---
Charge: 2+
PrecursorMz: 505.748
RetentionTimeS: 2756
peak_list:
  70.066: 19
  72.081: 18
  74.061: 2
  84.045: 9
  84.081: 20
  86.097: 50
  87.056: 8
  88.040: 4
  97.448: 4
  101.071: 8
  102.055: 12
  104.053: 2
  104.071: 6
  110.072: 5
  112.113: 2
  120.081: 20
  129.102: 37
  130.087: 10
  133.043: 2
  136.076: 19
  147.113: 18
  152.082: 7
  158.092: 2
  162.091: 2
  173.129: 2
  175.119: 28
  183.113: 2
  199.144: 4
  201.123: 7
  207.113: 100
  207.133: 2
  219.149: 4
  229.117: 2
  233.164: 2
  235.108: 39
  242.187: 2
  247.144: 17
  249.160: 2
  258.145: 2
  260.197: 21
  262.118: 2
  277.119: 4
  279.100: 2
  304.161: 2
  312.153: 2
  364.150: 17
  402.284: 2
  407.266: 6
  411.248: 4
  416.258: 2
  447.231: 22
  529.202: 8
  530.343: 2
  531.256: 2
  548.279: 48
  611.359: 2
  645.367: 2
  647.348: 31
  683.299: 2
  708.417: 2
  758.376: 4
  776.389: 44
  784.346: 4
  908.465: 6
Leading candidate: SFEVTGSQR (99%)
Intensity explained: 57% | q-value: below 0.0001 | Taxon: Mus musculus
Peak annotations: 207.11 is a2, 548.28 is y5, 776.39 is y7, 235.11 is b2, 647.35 is y6, 175.12 is y1, 447.23 is y4, 120.08 is Imm-F, 72.08 is Imm-V, 364.15 is b3, 102.06 is Imm-E, 84.05 is Imm-E-18, 101.07 is Imm-Q, 201.12 is internal-VT, 758.38 is y7-18, 277.12 is internal-FE, 183.11 is internal-VT-18, 229.12 is internal-EV, 74.06 is Imm-T, 258.15 is internal-VTG, 531.26 is y5-17, 173.13 is internal-VT-28, 158.09 is y1-17

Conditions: The sample under study is from Mus musculus. Whole brain lysate pretreated with GDP or GTPγS; anti-Gαo or control IgG crosslinked-bead IP; short SDS-PAGE gel plug, in-gel trypsin digestion; nanoACQUITY UPLC C18, Q Exactive Plus DDA HCD. Proteins were cut into peptides with trypsin. Fragment spectra were generated by HCD and measured on Q Exactive Plus.